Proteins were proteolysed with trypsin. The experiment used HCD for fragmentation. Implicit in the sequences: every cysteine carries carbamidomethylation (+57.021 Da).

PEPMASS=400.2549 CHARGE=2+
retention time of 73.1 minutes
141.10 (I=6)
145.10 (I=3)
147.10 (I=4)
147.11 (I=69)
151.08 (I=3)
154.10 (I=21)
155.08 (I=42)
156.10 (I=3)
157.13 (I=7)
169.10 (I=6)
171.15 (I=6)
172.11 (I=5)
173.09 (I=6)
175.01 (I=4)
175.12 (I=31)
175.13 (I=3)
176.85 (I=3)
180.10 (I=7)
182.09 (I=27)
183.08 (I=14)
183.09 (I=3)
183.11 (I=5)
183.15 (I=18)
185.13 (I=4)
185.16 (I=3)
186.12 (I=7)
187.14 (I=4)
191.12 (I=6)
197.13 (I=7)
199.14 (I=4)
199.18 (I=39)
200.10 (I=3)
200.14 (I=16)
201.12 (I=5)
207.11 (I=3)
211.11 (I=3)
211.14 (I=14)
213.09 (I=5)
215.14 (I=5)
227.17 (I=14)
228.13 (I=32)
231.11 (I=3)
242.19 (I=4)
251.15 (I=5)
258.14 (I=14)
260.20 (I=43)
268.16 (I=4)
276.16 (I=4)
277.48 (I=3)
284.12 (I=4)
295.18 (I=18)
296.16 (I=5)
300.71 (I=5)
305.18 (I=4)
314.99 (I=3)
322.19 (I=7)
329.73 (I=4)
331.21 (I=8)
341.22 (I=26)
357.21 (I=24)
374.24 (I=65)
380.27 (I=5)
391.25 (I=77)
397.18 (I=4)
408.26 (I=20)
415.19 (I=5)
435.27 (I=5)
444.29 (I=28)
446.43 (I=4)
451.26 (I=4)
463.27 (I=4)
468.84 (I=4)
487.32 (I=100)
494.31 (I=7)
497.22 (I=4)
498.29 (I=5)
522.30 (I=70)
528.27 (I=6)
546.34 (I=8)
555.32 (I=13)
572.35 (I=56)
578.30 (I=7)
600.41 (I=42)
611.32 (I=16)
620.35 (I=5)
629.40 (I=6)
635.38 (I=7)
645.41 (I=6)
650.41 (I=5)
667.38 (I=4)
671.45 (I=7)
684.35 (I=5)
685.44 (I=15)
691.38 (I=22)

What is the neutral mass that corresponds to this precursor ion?
Neutral mass: 798.495 Da; formula: (m/z − 1.00728) × 2.

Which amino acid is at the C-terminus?
Lysine (K).

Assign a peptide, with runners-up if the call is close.
1. QALLNLK	near certain

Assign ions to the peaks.
147.11 = y1; 157.13 = internal AL-CO; 172.11 = a2; 182.09 = b2-H2O; 183.08 = b2-NH3; 185.13 = internal AL; 199.18 = internal LL-CO; 200.10 = b2; 200.14 = internal LN-CO; 227.17 = internal LL; 228.13 = internal LN; 242.19 = y2-H2O; 260.20 = y2; 295.18 = b3-H2O; 296.16 = b3-NH3; 300.71 = y5^2; 341.22 = internal LLN; 357.21 = y3-NH3; 374.24 = y3; 391.25 = precursor-H2O^2; 408.26 = b4-H2O; 487.32 = y4; 522.30 = b5-H2O; 600.41 = y5; 635.38 = b6-H2O; 671.45 = y6

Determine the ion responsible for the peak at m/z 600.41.
m/z 600.41 is labelled y5, which refers to the last 5 residues (LLNLK), charge 1+.

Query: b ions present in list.
b2.

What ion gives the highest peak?
m/z: 487.32 | Ion: y4 | Description: the last 4 residues (LNLK), charge 1+

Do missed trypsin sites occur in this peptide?
No missed sites.